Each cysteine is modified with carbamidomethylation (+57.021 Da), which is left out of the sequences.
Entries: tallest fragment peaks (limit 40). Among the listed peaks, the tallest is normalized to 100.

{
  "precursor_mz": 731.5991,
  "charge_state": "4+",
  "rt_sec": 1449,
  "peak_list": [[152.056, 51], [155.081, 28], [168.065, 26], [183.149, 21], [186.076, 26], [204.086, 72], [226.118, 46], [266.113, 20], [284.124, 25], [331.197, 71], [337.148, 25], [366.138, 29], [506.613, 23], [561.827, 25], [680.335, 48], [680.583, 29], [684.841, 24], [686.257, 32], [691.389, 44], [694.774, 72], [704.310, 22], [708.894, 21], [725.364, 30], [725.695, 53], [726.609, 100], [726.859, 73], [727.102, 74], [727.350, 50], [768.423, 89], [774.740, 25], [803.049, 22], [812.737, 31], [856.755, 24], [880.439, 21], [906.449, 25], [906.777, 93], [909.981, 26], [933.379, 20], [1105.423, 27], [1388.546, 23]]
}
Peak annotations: 266.113 = int(PGE-H2O) | 284.124 = int(PGE) | 331.197 = y3 | 561.827 = b10++ | 686.257 = y13-NH3++ | 694.774 = y13++ | 704.310 = y6 | 708.894 = b13-H2O++ | 727.102 = parent-H2O++++ | 727.350 = parent-NH3++++ | 768.423 = b14++ | 909.981 = b17++ | 933.379 = y8 | 1105.423 = y10 | 1388.546 = y13
Assignment: KEQSTKPIPLPQSTPGEGDNDEEDPSK (confidence 0.60); or something else (confidence 0.40)

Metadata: Digested with trypsin. MS/MS fragmentation: HCD.